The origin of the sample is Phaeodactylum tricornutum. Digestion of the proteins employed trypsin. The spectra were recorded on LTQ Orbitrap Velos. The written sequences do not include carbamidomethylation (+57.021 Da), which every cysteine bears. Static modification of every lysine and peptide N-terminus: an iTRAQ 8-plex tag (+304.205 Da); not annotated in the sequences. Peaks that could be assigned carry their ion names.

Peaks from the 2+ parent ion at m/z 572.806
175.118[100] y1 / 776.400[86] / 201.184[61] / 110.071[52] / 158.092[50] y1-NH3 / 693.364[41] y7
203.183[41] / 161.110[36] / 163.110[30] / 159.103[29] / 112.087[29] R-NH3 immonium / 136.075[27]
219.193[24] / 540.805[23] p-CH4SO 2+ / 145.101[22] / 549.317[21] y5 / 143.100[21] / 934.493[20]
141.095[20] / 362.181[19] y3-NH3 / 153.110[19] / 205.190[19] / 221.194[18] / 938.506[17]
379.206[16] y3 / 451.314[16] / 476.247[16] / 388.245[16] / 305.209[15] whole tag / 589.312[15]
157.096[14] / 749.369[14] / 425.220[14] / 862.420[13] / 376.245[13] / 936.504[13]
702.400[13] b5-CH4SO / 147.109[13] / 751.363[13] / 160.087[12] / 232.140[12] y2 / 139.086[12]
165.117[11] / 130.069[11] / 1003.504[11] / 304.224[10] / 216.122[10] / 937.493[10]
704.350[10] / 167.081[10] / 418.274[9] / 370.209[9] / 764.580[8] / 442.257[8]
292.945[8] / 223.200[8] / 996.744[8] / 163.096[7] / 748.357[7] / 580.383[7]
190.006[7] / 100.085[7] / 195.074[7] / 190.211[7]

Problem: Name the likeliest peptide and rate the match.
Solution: M[Oxidation]GSGIFGR (high, 99%)

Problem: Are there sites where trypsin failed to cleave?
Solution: Count: 0.

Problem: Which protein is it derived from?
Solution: Molecular chaperone DnaJ (PTTT1_LOCUS7424, A0A8J9S3G5), residues 440 to 447.

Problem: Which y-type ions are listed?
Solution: y1, y2, y3, y5 and y7.